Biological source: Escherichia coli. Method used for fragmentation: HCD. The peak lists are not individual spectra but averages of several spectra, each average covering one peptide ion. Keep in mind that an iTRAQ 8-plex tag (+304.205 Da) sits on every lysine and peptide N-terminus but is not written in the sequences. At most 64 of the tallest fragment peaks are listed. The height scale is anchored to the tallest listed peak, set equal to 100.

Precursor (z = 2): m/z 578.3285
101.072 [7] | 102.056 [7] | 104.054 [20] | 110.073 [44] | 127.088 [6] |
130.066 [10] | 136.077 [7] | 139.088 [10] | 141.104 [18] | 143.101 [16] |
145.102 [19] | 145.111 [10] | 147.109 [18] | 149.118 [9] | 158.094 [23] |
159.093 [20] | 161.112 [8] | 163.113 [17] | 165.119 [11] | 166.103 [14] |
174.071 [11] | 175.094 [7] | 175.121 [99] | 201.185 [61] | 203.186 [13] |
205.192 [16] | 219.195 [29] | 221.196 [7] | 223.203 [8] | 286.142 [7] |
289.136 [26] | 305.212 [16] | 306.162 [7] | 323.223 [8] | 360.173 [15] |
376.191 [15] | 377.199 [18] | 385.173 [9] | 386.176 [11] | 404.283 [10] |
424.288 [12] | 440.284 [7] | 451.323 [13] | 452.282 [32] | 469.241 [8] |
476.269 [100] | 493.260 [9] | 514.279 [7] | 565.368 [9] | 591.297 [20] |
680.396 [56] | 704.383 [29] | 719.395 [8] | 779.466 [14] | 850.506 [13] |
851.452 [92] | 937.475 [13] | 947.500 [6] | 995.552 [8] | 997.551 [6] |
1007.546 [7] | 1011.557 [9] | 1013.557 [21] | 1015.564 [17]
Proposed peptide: FLDVAMR - almost certain
Chemical formula: C45[13C]7H86N13[15N]O13S
Share of listed intensity explained: 43%
Bonds covered: 6 of 6
Source protein: Asparagine synthetase B [glutamine-hydrolyzing] (asnB, P22106)
Organism: Escherichia coli
Order not shown by the fragments: none
Peaks accounted for:
| m/z | ion |
|---|---|
| 104.05 | M immonium |
| 158.09 | y1-17 |
| 175.12 | y1 |
| 286.14 | internal DVA |
| 289.14 | y2-17 |
| 305.21 | whole tag |
| 306.16 | y2 |
| 360.17 | y3-17 |
| 377.20 | y3 |
| 424.29 | a1 |
| 452.28 | b1 |
| 476.27 | y4 |
| 565.37 | b2 |
| 591.30 | y5 |
| 680.40 | b3 |
| 704.38 | y6 |
| 779.47 | b4 |
| 850.51 | b5 |